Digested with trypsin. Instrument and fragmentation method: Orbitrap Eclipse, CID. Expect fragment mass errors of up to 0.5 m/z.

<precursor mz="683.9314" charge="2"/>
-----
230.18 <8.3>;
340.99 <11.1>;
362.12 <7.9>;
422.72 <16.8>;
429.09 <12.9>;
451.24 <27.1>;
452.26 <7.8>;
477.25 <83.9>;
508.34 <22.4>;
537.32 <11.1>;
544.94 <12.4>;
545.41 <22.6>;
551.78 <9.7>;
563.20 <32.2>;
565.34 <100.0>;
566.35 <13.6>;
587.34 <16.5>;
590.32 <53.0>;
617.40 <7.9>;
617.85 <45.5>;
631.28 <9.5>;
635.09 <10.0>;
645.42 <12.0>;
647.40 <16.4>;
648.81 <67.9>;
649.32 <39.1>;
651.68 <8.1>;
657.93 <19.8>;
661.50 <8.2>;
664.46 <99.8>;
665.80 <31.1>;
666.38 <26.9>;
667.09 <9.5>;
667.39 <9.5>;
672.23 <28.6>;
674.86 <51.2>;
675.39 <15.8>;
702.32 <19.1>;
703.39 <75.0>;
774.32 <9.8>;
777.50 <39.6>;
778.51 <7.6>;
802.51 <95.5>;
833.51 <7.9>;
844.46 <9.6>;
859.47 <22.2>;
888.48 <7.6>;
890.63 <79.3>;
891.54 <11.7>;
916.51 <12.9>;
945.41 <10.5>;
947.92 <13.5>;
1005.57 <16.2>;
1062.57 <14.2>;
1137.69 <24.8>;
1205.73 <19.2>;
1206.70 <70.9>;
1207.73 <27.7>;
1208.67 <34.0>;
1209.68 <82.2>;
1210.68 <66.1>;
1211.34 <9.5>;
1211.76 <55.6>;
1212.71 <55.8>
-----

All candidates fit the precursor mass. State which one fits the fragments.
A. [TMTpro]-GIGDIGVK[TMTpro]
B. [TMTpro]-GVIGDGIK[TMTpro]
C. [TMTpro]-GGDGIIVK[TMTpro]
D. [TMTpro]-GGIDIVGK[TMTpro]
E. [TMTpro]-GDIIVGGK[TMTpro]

E.

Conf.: 99%
Annotation:
- y1, 451.24
- y2, 508.34
- y3, 565.34
- y4, 664.46
- y5, 777.50
- y6, 890.63
- y7, 1005.57
- b1, 362.12
- b2, 477.25
- b3, 590.32
- b4, 703.39
- b5, 802.51
- b6, 859.47
- b7, 916.51
- y4-NH3, 647.40
- a7, 888.48
- precursor-H2O^2, 674.86
- y1 M+1, 452.26
- y3 M+1, 566.35
- y5 M+1, 778.51
- y6 M+1, 891.54